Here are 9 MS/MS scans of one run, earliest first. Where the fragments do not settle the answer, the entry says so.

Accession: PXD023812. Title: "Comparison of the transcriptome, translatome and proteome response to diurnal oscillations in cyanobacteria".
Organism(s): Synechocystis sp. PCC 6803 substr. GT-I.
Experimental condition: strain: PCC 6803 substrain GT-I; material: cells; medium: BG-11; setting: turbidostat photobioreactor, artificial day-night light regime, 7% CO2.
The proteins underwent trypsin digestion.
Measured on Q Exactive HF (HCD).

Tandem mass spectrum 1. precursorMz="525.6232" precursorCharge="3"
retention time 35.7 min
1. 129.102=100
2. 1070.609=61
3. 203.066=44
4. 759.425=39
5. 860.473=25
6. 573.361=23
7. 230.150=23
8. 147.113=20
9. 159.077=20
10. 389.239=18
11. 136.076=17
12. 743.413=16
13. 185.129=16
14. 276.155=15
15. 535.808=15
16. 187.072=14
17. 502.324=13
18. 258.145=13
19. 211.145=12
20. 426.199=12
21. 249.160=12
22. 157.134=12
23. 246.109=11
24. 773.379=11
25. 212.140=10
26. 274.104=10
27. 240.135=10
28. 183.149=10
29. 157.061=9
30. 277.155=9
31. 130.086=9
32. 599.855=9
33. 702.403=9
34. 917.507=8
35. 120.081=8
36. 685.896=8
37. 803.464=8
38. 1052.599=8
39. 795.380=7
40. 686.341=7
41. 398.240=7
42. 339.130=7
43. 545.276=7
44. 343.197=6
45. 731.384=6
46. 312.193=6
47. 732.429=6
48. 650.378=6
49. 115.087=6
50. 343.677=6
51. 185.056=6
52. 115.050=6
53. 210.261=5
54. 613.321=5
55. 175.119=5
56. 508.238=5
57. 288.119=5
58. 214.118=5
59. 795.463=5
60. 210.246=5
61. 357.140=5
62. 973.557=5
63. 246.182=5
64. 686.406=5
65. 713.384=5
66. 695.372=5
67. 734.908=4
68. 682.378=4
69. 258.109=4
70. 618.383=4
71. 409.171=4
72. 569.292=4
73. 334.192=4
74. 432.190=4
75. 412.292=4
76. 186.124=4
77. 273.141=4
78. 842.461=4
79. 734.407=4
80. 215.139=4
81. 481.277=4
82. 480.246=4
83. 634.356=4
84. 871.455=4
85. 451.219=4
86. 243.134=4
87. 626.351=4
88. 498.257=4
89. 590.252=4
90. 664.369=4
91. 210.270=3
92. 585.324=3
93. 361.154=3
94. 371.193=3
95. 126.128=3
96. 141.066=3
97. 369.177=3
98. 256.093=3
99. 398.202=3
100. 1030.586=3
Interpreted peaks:
129.102 y1-H2O
147.113 y1
185.129 b2
157.134 a2
130.086 y1-NH3
917.507 y9
803.464 y8
398.240 b5
545.276 b6
731.384 y15++
732.429 y7
246.182 y2
618.383 y6
481.277 b6-CH4SO
1030.586 y10
Assignment: IAAAAM(ox)INANSATIVK (prob. 0.90)
Modifications: oxidation on M6 | Elemental formula: C67H119N19O22S

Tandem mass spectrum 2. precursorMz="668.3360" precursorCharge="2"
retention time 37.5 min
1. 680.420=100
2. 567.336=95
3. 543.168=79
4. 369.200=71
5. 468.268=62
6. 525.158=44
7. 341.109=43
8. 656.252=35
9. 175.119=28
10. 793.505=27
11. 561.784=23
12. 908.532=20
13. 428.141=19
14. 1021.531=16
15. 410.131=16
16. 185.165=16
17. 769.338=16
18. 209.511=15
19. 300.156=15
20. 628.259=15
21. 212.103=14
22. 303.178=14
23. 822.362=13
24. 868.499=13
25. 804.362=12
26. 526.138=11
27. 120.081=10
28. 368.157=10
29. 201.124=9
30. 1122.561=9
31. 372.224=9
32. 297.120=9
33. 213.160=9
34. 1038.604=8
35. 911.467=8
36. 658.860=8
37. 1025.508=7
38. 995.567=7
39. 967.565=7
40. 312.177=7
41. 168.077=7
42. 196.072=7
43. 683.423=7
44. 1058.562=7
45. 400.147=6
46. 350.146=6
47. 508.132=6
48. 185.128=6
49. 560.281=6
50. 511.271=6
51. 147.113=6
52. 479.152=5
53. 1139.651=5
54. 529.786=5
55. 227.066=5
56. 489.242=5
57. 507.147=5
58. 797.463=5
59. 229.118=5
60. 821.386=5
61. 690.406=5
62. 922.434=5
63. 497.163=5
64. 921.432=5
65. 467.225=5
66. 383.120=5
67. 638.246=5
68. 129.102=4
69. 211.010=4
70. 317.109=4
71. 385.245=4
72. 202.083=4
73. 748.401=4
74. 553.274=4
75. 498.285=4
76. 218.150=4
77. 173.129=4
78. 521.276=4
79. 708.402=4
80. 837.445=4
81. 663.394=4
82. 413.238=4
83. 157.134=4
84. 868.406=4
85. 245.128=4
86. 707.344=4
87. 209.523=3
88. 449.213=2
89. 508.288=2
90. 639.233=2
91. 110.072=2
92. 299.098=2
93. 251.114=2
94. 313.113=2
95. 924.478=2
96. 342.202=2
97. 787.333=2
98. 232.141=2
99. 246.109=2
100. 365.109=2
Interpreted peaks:
680.420 y6
567.336 y5
543.168 b5
369.200 y3
468.268 y4
525.158 b5-H2O
341.109 b3
656.252 b6
175.119 y1
793.505 y7
908.532 y8
428.141 b4
410.131 b4-H2O
769.338 b7
628.259 a6
526.138 b5-NH3
201.124 int DI-CO
995.567 y9
312.177 y2
400.147 a4
227.066 b2
229.118 int DI
638.246 b6-H2O
317.109 int DNS
202.083 int NS
498.285 y9++
663.394 y6-NH3
868.406 b8
110.072 imm(H)
299.098 int DNS-H2O
313.113 a3
342.202 int DII
Assignment: (pyro)-QDNSDIIVVGHR (prob. 0.99)
Modifications: cyclisation to pyroglutamate on the N-terminus | Elemental formula: C56H90N18O20
Apparently also in the isolation window: VIPNYNLM(ox)GVAK, charge 2, m/z 667.86; its peaks: y1 147.113, b2 213.160, y2 218.150, y5 521.276, y7 748.401, y8 911.467, y9 1025.508, y10 1122.561

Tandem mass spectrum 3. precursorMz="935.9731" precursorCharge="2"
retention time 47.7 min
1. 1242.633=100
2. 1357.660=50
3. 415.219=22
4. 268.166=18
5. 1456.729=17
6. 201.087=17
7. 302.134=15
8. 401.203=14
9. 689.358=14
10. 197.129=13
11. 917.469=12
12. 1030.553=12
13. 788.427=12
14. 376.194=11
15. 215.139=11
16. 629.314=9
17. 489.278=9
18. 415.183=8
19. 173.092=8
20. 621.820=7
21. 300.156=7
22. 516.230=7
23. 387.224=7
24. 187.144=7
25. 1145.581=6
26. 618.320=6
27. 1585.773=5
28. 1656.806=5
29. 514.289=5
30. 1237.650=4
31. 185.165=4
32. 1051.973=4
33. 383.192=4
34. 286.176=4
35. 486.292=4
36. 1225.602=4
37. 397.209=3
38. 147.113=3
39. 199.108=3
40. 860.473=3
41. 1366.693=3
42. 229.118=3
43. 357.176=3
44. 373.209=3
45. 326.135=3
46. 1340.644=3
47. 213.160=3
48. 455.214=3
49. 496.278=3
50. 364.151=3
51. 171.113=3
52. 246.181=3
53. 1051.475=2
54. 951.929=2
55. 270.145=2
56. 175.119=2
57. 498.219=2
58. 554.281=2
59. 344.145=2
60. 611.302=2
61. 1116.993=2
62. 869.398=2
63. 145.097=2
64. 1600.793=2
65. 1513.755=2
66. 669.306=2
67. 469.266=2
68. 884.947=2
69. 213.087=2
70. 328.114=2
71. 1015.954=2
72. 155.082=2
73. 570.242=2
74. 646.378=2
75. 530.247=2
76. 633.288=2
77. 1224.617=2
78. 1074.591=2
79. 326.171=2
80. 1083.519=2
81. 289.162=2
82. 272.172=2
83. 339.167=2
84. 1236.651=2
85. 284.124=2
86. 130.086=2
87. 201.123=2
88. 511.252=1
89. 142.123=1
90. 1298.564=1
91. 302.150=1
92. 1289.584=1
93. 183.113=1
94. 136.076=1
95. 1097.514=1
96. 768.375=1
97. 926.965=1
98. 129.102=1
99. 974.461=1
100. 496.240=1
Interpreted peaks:
1242.633 y11
1357.660 y12
415.219 b4
268.166 b3-H2O
1456.729 y13
201.087 int AE
302.134 int TAE
401.203 int TAEV
689.358 y6
197.129 b2-H2O
917.469 y8
1030.553 y9
788.427 y7
376.194 y3
215.139 b2
629.314 b6
489.278 y4
415.183 int AEVD
173.092 int TA
621.820 y11++
300.156 int AEV
387.224 a4
187.144 a2
1145.581 y10
618.320 y5
1585.773 y14
1656.806 y15
514.289 b5
286.176 b3
486.292 a5
1225.602 y11-NH3
397.209 b4-H2O
229.118 int EV
326.135 int EVD-H2O
1340.644 y12-NH3
455.214 int PDLE
496.278 b5-H2O
171.113 int VA
175.119 y1
554.281 int PDLEV
344.145 int EVD
611.302 b6-H2O
145.097 int TA-CO
213.087 int DP
328.114 int DPD
155.082 int TA-H2O
1224.617 y11-H2O
326.171 int PDL
1083.519 b10
289.162 y2
284.124 int TAE-H2O
201.123 int IS
183.113 int IS-H2O
926.965 precursor-H2O++
Assignment: ITAEVDPDLEVAEISNR (prob. 0.99)
Modifications: none | Elemental formula: C79H131N21O31

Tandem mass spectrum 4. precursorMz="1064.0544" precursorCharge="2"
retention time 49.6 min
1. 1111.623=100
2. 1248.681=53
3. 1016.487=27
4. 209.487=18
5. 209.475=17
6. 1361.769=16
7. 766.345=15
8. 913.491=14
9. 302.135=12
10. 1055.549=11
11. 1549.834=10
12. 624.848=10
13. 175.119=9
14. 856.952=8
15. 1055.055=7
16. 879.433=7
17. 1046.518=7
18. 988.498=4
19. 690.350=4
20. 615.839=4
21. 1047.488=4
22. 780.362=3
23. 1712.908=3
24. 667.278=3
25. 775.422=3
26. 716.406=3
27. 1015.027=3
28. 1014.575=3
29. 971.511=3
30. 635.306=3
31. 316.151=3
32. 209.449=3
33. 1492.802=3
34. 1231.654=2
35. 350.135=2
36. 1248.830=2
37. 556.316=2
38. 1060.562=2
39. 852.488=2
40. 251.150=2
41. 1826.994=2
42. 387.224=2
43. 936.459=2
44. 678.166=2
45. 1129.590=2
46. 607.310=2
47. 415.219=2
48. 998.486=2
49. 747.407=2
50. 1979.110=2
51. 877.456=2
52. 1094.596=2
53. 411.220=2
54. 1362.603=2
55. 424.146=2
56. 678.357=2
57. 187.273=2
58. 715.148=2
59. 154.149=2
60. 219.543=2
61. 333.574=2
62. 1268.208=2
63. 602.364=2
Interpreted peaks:
1111.623 y10
1248.681 y11
1016.487 b9
1361.769 y12
766.345 b7
913.491 y16++
302.135 b3
1055.549 precursor-NH3++
1549.834 y14
624.848 y11++
175.119 y1
856.952 y15++
1055.055 precursor-H2O++
879.433 b8
988.498 a9
615.839 y11-H2O++
1712.908 y15
775.422 y14++
716.406 y6
1014.575 y9
635.306 b6
316.151 int SDL
1492.802 y13
1231.654 y11-NH3
556.316 y10++
251.150 int IH
387.224 a4
607.310 a6
415.219 b4
998.486 b9-H2O
1094.596 y10-NH3
602.364 y5
Assignment: VSDLYGMIHPNALNNLTVR (prob. 0.99)
Modifications: none | Elemental formula: C93H151N27O28S

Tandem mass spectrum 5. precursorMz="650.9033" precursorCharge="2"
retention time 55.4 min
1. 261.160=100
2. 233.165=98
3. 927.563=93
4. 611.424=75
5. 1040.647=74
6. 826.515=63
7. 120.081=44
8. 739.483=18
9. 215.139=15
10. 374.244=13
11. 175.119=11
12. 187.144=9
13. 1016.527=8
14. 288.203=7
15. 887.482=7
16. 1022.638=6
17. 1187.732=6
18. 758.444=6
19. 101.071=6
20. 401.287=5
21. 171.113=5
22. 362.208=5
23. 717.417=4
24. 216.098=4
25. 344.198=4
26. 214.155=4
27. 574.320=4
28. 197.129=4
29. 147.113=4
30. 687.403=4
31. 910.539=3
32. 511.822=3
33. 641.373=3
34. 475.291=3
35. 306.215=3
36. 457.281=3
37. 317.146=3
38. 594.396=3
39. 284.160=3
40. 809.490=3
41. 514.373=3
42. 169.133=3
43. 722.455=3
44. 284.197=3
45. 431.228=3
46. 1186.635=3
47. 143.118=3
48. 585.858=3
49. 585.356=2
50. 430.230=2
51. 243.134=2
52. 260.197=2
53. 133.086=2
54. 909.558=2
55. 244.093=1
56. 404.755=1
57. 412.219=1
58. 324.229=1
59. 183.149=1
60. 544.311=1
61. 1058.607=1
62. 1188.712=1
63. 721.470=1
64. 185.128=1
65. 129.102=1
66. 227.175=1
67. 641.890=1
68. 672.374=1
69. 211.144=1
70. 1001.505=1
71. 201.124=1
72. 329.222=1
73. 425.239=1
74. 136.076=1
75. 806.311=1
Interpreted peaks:
261.160 b2
233.165 a2
927.563 y8
1040.647 y9
120.081 imm(F)
215.139 int TI
374.244 b3
175.119 y1
187.144 int TI-CO
1022.638 y9-H2O
197.129 int TI-H2O
910.539 y8-NH3
511.822 y9-H2O++
909.558 y8-H2O
324.229 int IPL
183.149 int IP-CO
185.128 int LA
227.175 int LL
211.144 int IP
Assignment: FLLKETIPLAR (prob. 0.75)
Apparently also in the isolation window: LGLEEALNEALK, charge 2, m/z 650.36; its peaks: y1 147.113, b2 171.113, y2 260.197, b3 284.197, y5 574.320, y6 687.403, y7 758.444, y8 887.482, y9 1016.527, y11 1186.635

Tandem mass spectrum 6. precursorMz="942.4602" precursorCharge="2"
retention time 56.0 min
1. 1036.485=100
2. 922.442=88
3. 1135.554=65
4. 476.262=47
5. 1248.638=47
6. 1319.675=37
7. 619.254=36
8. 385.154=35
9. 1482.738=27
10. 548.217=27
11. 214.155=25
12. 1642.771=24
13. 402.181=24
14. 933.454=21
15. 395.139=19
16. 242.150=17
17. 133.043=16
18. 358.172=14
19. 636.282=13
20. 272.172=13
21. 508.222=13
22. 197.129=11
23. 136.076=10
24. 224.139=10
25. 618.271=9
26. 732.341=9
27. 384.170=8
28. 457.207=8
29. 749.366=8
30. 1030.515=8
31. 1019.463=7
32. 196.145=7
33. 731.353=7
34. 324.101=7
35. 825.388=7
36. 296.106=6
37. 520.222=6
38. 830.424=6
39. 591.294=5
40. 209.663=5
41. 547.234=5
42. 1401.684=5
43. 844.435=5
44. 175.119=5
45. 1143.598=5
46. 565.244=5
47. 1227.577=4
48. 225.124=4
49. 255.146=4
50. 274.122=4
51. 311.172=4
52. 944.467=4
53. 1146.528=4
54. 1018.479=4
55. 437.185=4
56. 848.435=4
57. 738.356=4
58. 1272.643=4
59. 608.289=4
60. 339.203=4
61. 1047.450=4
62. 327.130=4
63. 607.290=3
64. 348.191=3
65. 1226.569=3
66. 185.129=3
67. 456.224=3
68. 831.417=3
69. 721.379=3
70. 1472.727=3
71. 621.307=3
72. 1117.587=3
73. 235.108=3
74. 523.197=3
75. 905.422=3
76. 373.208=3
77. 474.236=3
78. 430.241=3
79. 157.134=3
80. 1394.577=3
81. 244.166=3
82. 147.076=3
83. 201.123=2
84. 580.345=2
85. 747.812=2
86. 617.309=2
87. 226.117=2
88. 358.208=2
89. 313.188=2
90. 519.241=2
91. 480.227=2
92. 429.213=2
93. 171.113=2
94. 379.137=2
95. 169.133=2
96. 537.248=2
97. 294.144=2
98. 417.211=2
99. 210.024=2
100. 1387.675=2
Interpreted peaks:
1036.485 y9
922.442 y8
1135.554 y10
476.262 y4
1248.638 y11
1319.675 y12
619.254 b5-NH3
385.154 b3-NH3
1482.738 y13
548.217 b4-NH3
214.155 a2
1642.771 y14
402.181 b3
933.454 precursor-H2O++
395.139 int C(cam)YA
242.150 b2
133.043 imm(C(cam))
636.282 b5
272.172 y2
508.222 int LC(cam)YA
136.076 imm(Y)
224.139 b2-H2O
618.271 b5-H2O
732.341 b6-NH3
384.170 b3-H2O
749.366 b6
1019.463 y9-NH3
731.353 b6-H2O
324.101 int C(cam)Y
825.388 y7
296.106 int C(cam)Y-CO
830.424 b7-H2O
591.294 y5
547.234 b4-H2O
175.119 y1
565.244 b4
225.124 b2-NH3
255.146 y2-NH3
274.122 int LC(cam)
311.172 int VNP
944.467 b8-H2O
1018.479 y9-H2O
437.185 int LC(cam)Y
848.435 b7
738.356 y6
608.289 a5
348.191 int YAL
185.129 int AL
235.108 int YA
905.422 y8-NH3
157.134 int AL-CO
537.248 a4
Assignment: QLC(cam)YALVNPSFDGFPR (prob. 0.99)
Modifications: carbamidomethylation on C3 | Elemental formula: C86H126N22O24S

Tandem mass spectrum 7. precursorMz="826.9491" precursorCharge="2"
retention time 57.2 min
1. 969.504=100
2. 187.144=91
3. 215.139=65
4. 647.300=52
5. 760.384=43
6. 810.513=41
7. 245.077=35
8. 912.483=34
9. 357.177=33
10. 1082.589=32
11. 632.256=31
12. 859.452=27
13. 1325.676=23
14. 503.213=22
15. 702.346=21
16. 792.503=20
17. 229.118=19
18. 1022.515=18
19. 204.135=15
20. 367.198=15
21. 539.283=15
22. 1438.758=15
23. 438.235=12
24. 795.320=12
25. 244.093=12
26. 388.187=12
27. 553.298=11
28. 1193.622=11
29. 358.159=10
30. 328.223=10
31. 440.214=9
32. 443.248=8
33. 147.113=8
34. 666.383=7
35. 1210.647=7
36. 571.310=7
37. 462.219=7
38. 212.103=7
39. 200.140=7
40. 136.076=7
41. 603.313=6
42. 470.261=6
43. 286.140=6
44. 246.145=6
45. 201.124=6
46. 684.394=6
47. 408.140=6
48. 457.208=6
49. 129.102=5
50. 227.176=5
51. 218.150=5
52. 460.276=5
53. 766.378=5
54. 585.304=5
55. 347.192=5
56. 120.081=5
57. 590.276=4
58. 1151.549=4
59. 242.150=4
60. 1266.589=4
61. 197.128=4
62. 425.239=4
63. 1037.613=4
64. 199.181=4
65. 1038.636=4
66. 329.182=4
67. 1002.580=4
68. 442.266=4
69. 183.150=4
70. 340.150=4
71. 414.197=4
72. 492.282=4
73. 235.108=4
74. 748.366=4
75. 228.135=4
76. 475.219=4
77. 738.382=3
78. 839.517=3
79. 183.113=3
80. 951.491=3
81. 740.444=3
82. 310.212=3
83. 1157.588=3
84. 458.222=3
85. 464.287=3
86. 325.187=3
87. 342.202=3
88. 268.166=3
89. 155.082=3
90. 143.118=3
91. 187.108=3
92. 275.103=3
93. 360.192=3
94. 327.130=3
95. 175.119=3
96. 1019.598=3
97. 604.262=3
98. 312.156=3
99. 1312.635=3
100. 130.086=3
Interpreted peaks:
969.504 y9
187.144 a2
215.139 b2
912.483 y8
357.177 int LDQ
1082.589 y10
1325.676 y12
702.346 y6
229.118 int LD
204.135 y2
367.198 y3
539.283 y5
1438.758 y13
438.235 y4
244.093 int DQ
553.298 b5-H2O
1193.622 y11-NH3
328.223 b3
443.248 b4
147.113 y1
666.383 b6-H2O
1210.647 y11
571.310 b5
136.076 imm(Y)
470.261 int ILDQ
201.124 int LD-CO
684.394 b6
129.102 y1-H2O
227.176 int IL
242.150 int QL
197.128 b2-H2O
425.239 b4-H2O
199.181 int IL-CO
414.197 int DQLG
235.108 int AY
951.491 y9-H2O
310.212 b3-H2O
342.202 int ILD
268.166 int LGP
155.082 int GP
187.108 y2-NH3
130.086 y1-NH3
Assignment: TILDQLGPIYTAYGK (prob. 0.99)
Modifications: none | Elemental formula: C77H121N17O23

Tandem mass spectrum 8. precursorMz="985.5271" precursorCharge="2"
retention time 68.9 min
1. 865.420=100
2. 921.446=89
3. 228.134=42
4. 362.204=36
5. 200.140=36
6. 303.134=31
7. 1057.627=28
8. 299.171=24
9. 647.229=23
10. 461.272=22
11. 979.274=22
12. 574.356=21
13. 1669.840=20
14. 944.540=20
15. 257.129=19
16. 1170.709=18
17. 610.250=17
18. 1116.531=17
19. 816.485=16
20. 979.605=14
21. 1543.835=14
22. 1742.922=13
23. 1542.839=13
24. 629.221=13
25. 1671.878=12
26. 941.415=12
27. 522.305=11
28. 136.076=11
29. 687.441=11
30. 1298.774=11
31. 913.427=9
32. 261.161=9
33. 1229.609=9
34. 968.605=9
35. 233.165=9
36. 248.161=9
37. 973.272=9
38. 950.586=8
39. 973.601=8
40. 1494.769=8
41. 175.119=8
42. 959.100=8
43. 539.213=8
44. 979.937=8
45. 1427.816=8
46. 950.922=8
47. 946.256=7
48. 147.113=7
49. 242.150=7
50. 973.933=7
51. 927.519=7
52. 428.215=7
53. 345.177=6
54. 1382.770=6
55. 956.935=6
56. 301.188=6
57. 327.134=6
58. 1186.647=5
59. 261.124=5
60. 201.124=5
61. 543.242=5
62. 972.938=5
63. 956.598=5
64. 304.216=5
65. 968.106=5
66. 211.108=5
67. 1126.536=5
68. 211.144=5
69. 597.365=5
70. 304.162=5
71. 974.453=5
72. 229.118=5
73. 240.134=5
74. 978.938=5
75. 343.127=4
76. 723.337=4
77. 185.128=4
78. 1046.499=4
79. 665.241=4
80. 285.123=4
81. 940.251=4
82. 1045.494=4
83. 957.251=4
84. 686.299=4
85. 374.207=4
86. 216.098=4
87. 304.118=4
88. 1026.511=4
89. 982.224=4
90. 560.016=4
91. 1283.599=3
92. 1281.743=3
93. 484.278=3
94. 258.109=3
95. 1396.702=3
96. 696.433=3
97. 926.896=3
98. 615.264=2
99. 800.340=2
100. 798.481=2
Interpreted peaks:
228.134 b2
362.204 y3
200.140 a2
1057.627 y9
299.171 b3
461.272 y4
574.356 y5
944.540 y8
1170.709 y10
816.485 y7
1543.835 y13 isotope
1742.922 y15
1542.839 y13
1671.878 y14
687.441 y6
1298.774 y11
913.427 b8
248.161 y2
1427.816 y12
147.113 y1
927.519 y8-NH3
428.215 b4
345.177 y3-NH3
543.242 b5
211.108 b2-NH3
1026.511 b9
1281.743 y11-NH3
484.278 int EQLL
1396.702 b12
800.340 b7
Assignment: NLAEDEQLLQELLVNTK (prob. 0.99)
Modifications: none | Elemental formula: C85H144N22O31

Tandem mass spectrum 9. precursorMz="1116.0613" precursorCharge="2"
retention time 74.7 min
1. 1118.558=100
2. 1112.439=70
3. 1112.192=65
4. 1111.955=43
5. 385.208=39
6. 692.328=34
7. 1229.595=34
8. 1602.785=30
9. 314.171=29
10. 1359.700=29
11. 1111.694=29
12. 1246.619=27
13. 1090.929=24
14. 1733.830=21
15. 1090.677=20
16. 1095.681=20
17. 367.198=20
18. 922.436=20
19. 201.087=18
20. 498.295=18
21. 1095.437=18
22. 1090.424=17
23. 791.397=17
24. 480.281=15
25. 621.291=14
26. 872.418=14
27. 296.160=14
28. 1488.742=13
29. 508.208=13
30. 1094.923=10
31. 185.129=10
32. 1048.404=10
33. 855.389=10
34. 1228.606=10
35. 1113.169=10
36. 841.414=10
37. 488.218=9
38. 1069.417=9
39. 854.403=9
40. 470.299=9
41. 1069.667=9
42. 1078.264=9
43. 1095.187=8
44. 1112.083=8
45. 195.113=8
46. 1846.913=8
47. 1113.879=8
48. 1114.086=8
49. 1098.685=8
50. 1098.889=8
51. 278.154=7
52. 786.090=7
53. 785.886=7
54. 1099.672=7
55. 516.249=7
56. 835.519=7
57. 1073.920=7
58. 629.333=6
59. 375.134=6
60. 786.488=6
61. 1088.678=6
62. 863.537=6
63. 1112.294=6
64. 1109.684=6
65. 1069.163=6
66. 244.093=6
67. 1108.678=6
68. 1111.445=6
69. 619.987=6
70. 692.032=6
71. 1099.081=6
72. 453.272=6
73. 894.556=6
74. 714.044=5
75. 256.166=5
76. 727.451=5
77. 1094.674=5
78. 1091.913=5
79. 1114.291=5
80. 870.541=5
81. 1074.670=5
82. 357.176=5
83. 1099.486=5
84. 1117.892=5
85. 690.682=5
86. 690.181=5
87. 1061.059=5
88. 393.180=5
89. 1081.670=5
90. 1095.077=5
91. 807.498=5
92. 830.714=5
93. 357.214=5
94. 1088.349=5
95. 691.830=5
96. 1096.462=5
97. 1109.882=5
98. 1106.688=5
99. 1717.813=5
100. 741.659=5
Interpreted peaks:
1118.558 y10
385.208 b4
692.328 y6
1229.595 y11-NH3
1602.785 y14
314.171 b3
1359.700 y12
1246.619 y11
1733.830 y15
367.198 b4-H2O
922.436 y8
201.087 b2
498.295 b5
791.397 y7
480.281 b5-H2O
621.291 y5
872.418 b8
296.160 b3-H2O
1488.742 y13
508.208 y4
185.129 int AL
855.389 b8-NH3
1228.606 y11-H2O
488.218 int LMNE
854.403 b8-H2O
470.299 a5
1846.913 y16
278.154 y2
629.333 b6
375.134 int MNE
244.093 int NE
256.166 int ALA
357.176 int NEI
393.180 y3
357.214 a4
Assignment: EALALMNEIQPVMVALDDMK (prob. 0.99)
Modifications: none | Elemental formula: C96H163N23O31S3